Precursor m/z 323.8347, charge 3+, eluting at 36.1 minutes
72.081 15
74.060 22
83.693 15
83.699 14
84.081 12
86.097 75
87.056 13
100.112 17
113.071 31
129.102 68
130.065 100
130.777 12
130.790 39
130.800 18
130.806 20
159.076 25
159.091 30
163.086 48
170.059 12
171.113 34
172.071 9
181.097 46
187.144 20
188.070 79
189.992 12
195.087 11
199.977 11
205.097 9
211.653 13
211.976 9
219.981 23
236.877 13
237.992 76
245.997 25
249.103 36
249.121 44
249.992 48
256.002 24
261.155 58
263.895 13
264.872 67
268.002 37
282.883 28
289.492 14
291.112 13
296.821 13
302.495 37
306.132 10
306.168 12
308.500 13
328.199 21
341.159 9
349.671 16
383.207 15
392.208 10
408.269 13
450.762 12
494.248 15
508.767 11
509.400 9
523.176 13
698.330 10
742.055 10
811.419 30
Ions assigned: [(205.097, "y1 +W"), (698.330, "y6"), (349.671, "y6^2"), (811.419, "y7 +L"), (159.076, "b2 +GT"), (383.207, "b8^2"), (341.159, "y6-NH3^2"), (74.060, "immonium T"), (84.081, "immonium K-NH3"), (86.097, "immonium L/I"), (87.056, "immonium N"), (159.091, "immonium W")]
Proposed peptides:
1) GTLKGHNGW | fairly high
Molecular formula: C43H64N14O12
Monoisotopic mass: 968.4828 Da
Explained intensity: 16%
Bonds covered: 3 of 8
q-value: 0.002
Protein match: Small ribosomal subunit protein RACK1 (RACK1, P63244)
Position in protein: 9-17
Protein's organism: Homo sapiens

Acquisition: The biological source of the sample is Homo sapiens. Sample conditions: material: lung tumor tissue; clinical group: non-small cell lung carcinoma; extract: MHC class I immunoprecipitation (W6/32), eluted peptides. The spectra come from peptides that were not subjected to protease digestion. Recorded on orbitrap.